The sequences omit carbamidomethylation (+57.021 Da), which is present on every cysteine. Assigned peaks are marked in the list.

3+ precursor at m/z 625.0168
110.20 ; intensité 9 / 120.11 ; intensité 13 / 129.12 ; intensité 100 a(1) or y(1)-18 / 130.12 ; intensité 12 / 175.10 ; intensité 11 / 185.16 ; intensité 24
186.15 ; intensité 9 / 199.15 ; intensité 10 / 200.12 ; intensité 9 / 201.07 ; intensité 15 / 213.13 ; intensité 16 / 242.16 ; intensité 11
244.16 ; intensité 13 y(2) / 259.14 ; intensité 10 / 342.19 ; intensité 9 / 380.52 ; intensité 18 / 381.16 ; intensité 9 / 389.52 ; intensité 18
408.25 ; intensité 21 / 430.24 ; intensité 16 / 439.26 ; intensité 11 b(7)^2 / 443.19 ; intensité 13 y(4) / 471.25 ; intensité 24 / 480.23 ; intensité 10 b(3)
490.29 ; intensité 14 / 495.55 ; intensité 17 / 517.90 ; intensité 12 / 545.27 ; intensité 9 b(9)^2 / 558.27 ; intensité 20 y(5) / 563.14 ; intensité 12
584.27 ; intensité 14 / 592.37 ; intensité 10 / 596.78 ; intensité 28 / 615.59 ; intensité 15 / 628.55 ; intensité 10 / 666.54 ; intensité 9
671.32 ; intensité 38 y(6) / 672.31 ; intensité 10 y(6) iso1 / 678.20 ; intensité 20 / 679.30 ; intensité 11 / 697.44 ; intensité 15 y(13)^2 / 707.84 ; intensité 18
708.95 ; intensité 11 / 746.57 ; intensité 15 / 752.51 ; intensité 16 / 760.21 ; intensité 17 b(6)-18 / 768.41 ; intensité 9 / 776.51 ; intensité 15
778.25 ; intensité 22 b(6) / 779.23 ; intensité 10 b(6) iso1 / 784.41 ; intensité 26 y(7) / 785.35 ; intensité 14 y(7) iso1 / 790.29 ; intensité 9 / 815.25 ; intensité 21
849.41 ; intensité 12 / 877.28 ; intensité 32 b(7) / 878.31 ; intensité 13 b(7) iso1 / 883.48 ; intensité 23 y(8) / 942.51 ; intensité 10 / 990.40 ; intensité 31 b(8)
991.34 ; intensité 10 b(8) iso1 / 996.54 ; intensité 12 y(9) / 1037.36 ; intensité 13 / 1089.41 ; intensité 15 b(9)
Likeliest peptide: RYCPNSVLVIIDAKPK, probability 0.99
Monoisotopic mass: 1872.0291 Da | Error: -0.3 ppm | Share of listed intensity explained: 44% | Bond coverage: 9 of 15 | Taxon: Drosophila melanogaster | Residues whose order the peaks leave open: R1-C3, P4-S6, A13-K14, P15-K16

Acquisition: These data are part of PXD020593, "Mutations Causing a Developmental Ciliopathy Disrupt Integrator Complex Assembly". Species listed for the study: Drosophila melanogaster and Homo sapiens. The proteins had been digested by trypsin. Measurements were performed with Orbitrap Fusion as the instrument. Fragment masses are of low resolution, good to about 0.5 m/z.